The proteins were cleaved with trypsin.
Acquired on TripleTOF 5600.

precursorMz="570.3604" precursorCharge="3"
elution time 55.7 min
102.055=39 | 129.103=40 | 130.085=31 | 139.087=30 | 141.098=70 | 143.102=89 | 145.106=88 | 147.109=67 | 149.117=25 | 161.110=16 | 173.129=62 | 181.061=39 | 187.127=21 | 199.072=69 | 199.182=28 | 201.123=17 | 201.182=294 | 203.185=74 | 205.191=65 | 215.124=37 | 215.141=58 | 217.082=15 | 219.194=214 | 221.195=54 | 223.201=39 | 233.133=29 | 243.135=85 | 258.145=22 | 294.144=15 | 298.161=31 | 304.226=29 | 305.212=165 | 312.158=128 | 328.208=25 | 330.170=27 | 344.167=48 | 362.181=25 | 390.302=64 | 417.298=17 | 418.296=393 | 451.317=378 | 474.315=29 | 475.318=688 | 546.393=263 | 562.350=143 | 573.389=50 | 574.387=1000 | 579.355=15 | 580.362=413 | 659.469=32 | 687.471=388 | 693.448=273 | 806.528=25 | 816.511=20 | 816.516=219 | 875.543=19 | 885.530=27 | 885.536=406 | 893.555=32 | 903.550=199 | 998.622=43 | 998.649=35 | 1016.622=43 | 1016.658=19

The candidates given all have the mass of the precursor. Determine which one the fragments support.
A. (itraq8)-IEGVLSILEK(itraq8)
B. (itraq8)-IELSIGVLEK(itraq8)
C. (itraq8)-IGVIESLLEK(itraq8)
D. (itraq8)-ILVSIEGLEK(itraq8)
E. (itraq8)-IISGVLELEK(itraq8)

Answer: C
Matched ions (b and y): 9 for A, 5 for B, 12 for C, 5 for D and 5 for E.

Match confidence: 0.99
Peaks accounted for: 102.06 [immonium E]; 173.13 [internal-SL-CO]; 199.07 [internal-ES-H2O]; 201.12 [internal-SL]; 215.14 [internal-IE-CO]; 217.08 [internal-ES]; 243.14 [internal-IE]; 305.21 [cleaved tag]; 390.30 [a(1)+]; 418.30 [b(1)+]; 451.32 [y(1)+]; 475.32 [b(2)+]; 546.39 [a(3)+]; 562.35 [y(2)-H2O+]; 574.39 [b(3)+]; 580.36 [y(2)+]; 687.47 [b(4)+]; 693.45 [y(3)+]; 806.53 [y(4)+]; 816.51 [b(5)+]; 875.54 [y(5)-H2O+]; 885.54 [b(6)-H2O+]; 893.56 [y(5)+]; 903.55 [b(6)+]; 998.62 [b(7)-H2O+]; 1016.62 [b(7)+]